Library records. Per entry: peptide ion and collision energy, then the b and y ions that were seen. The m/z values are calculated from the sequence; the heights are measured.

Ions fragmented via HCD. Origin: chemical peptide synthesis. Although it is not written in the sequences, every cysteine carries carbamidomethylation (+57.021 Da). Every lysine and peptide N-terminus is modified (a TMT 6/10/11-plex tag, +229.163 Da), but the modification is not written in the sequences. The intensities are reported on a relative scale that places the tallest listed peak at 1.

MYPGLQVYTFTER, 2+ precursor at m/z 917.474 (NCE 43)
175.119  0.450 "y1"
304.162  0.060 "y2"
361.211  1.000 "b1"
405.209  0.060 "y3"
524.274  0.410 "b2"
552.278  0.070 "y4"
621.327  0.020 "b3"
653.325  0.070 "y5"
678.348  0.290 "b4"
791.432  0.180 "b5"
816.389  0.100 "y6"
915.457  0.060 "y7"
919.491  0.200 "b6"
1018.559  0.070 "b7"
1043.516  0.060 "y8"
1156.600  0.020 "y9"
1213.621  0.050 "y10"
1310.674  0.180 "y11"
1473.737  0.050 "y12"

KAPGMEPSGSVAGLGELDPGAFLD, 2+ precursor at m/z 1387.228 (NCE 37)
247.129  0.080 "y2"
394.197  0.060 "y3"
587.428  1.000 "b1"
619.309  0.860 "y6"
658.465  0.840 "b2"
734.336  0.070 "y7"
755.518  0.030 "b3"
785.937  0.600 "b12 2+"
812.539  0.120 "b4"
814.448  0.940 "b13 2+"
870.990  0.250 "b14 2+"
899.500  0.250 "b15 2+"
943.580  0.300 "b5"
964.022  0.340 "b16 2+"
1020.564  0.060 "b17 2+"
1072.623  0.850 "b6"
1078.077  0.300 "b18 2+"
1256.707  0.050 "b8"
1313.729  0.090 "b9"
1400.761  0.170 "b10"
1499.829  0.120 "b11"
1570.866  0.090 "b12"
1627.888  0.030 "b13"

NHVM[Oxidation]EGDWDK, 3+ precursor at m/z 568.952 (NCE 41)
241.140  0.240 "b2 2+"
290.674  0.190 "b3 2+"
344.213  0.380 "b1"
364.192  0.140 "b4 2+"
376.276  0.510 "y1"
396.708  0.030 "y4 2+"
425.219  0.040 "y5 2+"
428.713  0.010 "b5 2+"
481.272  1.000 "b2"
491.303  0.390 "y2"
514.737  0.020 "b7 2+"
580.340  0.190 "b3"
677.382  0.210 "y3"
727.376  0.010 "b4"
792.409  0.090 "y4"
849.430  0.110 "y5"
978.473  0.050 "y6"

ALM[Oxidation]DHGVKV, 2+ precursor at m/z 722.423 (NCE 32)
301.207  0.300 "b1"
414.291  0.330 "b2"
475.344  0.200 "y2"
561.327  0.100 "b3"
572.323  0.080 "y8 2+"
574.413  0.070 "y3"
631.434  0.280 "y4"
663.884  0.390 "b8 2+"
676.354  0.650 "b4"
768.493  1.000 "y5"
813.413  0.100 "b5"
883.520  0.120 "y6"
969.503  0.080 "b7"
1030.555  0.070 "y7"

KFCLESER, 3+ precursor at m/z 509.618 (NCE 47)
175.119  1.000 "y1"
294.218  0.180 "b1 2+"
304.162  0.070 "y2"
367.752  0.180 "b2 2+"
391.194  0.280 "y3"
447.767  0.400 "b3 2+"
504.309  0.060 "b4 2+"
520.236  0.100 "y4"
568.831  0.080 "b5 2+"
587.428  0.050 "b1"
612.347  0.020 "b6 2+"
633.320  0.080 "y5"
793.351  0.070 "y6"
940.419  0.100 "y7"

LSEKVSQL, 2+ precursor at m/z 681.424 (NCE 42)
132.102  0.050 "y1"
260.160  0.050 "y2"
343.254  1.000 "b1"
430.286  0.610 "b2"
458.797  0.840 "b4 2+"
508.331  0.390 "b5 2+"
551.847  0.560 "b6 2+"
559.329  0.770 "b3"
615.877  0.450 "b7 2+"
803.519  0.260 "y5"
916.587  0.090 "b4"
932.561  0.160 "y6"
1019.593  0.420 "y7"

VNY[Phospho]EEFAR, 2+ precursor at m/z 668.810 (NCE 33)
175.119  1.000 "y1"
246.156  0.310 "y2"
329.239  0.460 "b1"
393.224  0.540 "y3"
443.282  0.160 "b2"
522.267  0.250 "y4"
651.310  0.090 "y5"
686.311  0.100 "b3"
815.354  0.230 "b4"
894.339  0.030 "y6"
944.396  0.470 "b5"
1008.382  0.240 "y7"
1091.465  0.230 "b6"
1162.502  0.210 "b7"

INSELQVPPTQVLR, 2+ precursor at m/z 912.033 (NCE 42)
175.119  0.670 "y1"
288.203  0.110 "y2"
343.254  0.580 "b1"
387.271  0.090 "y3"
405.745  0.020 "y7 2+"
457.297  0.390 "b2"
515.330  0.110 "y4"
544.329  0.260 "b3"
616.378  0.050 "y5"
673.372  1.000 "b4"
713.430  0.120 "y6"
786.456  0.490 "b5"
810.483  0.790 "y7"
909.552  0.130 "y8"
914.514  0.820 "b6"
1013.583  0.180 "b7"
1037.610  0.080 "y9"
1150.694  0.150 "y10"
1279.737  0.030 "y11"
1366.769  0.050 "y12"
1480.812  0.080 "y13"